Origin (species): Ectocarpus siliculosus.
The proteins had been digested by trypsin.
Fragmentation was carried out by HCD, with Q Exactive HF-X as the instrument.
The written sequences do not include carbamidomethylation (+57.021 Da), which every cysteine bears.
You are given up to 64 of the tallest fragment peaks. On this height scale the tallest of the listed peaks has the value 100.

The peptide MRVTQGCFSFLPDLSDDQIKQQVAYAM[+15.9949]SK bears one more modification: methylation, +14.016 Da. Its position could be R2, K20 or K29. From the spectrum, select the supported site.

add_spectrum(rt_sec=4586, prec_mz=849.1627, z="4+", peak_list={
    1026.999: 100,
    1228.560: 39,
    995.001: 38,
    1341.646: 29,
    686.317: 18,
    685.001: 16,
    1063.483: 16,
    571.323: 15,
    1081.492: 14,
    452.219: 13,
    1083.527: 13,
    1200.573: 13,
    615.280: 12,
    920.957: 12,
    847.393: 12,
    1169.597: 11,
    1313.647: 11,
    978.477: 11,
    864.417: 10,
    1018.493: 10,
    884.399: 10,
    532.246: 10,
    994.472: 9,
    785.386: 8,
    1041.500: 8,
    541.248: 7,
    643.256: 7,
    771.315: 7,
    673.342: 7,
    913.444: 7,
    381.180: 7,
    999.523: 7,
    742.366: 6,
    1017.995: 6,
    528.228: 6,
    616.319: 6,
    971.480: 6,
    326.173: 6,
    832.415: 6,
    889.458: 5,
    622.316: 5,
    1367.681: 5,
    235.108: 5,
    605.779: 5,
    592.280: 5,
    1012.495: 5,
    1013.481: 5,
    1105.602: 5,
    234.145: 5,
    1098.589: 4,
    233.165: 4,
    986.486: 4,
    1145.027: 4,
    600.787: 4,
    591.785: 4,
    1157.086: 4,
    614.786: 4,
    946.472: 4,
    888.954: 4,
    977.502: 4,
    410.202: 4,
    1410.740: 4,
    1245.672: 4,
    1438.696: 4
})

The answer is R2, corresponding to MR[+14.0157]VTQGCFSFLPDLSDDQIKQQVAYAM[+15.9949]SK. When tested against y18++ at 1026.999, b10 at 1228.560 and b11 at 1341.646, the placement at R2 holds and the placement at K20 does not. Ion evidence (y18++ at 1026.999, b10 at 1228.560 and b11 at 1341.646) fits R2, not K29.

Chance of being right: 0.99
Annotated peaks: 234.145 = y2, 235.108 = int(FS), 326.173 = int(LPD), 381.180 = y3, 452.219 = y4, 528.228 = int(PDLSD), 532.246 = b9-H2O++, 541.248 = b9++, 605.779 = b10-H2O++, 614.786 = b10++, 615.280 = y5, 622.316 = y6-CH4SO, 643.256 = int(PDLSDD), 685.001 = y18+++, 686.317 = y6, 785.386 = y7, 832.415 = y15-CH4SO++, 847.393 = b7, 864.417 = y15++, 888.954 = y16-CH4SO++, 889.458 = y16-CH4SO++ iso1, 913.444 = y8, 920.957 = y16++, 946.472 = y17-CH4SO++, 977.502 = y9-CH4SO, 978.477 = y17++, 995.001 = y18-CH4SO++, 1017.995 = y18-H2O++, 1018.493 = y18-NH3++, 1026.999 = y18++, 1041.500 = y9, 1063.483 = b9-H2O, 1081.492 = b9, 1105.602 = y10-CH4SO, 1169.597 = y10, 1200.573 = a10, 1228.560 = b10, 1313.647 = a11, 1341.646 = b11, 1410.740 = y12, 1438.696 = b12